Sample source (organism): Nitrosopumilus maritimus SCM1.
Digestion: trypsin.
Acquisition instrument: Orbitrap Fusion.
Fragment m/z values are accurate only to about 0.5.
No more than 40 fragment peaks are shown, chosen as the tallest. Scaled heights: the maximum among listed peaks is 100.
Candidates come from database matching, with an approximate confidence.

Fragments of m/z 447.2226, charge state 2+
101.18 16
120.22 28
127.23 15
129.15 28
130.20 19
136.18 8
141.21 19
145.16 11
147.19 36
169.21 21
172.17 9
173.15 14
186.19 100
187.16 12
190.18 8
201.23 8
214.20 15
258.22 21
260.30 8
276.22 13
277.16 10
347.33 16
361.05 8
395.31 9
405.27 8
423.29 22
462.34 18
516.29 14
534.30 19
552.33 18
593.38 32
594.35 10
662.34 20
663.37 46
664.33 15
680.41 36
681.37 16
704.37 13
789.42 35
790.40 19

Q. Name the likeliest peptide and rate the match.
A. NVQEFEK
Estimated probability: 0.99
Close rivals: none

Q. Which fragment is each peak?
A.
120.22 Imm-F
129.15 y1-H2O
147.19 y1
186.19 a2
214.20 b2
258.22 y2-H2O
276.22 y2
405.27 y3-H2O
423.29 y3
534.30 y4-H2O
552.33 y4
662.34 y5-H2O
663.37 y5-NH3
664.33 y5-NH3 iso1
680.41 y5
681.37 y5 iso1

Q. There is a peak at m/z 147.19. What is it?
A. m/z 147.19 is due to y1, that is, the last residue (K), charge 1+.